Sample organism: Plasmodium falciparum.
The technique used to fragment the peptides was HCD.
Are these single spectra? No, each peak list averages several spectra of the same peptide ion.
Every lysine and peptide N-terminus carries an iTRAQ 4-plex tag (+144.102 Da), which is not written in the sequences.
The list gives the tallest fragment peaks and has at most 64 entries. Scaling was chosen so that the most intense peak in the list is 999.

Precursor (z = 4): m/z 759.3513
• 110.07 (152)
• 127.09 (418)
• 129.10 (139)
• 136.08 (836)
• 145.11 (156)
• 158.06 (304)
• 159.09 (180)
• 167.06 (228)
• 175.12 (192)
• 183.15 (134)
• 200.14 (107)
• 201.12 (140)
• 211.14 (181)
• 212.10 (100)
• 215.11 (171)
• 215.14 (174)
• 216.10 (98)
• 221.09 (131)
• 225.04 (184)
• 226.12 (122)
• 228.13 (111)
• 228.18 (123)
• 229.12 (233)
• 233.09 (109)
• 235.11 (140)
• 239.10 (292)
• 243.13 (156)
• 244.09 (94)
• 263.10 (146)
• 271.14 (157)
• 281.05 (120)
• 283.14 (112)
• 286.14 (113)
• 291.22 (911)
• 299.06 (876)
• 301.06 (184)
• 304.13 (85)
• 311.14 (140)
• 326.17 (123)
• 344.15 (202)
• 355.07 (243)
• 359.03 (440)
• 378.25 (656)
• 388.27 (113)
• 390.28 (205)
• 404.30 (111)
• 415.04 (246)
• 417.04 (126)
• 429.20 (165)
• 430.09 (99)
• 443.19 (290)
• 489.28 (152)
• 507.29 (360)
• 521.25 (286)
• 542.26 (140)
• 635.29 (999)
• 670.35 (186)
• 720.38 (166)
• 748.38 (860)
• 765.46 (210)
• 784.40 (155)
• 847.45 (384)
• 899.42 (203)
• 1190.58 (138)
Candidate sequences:
1. NFDNIVLDDFYSAFDSQDNYESK	99%
Elemental formula: C130[13C]6H192N30[15N]2O47
Calculated monoisotopic mass: 3033.3760 Da
Bonds covered: 11 of 22
Order not shown by the fragments: N1-D3, L7-D9, F10-Q17
Peak annotations: 291.22 (y1) | 378.25 (y2) | 507.29 (y3) | 670.35 (y4) | 784.40 (y5) | 899.42 (y6) | 521.25 (b3) | 635.29 (b4) | 748.38 (b5) | 847.45 (b6) | 1190.58 (b9) | 489.28 (y3-H2O) | 720.38 (a5) | 344.15 (internal LDD) | 136.08 (imm Y) | 145.11 (cleaved tag)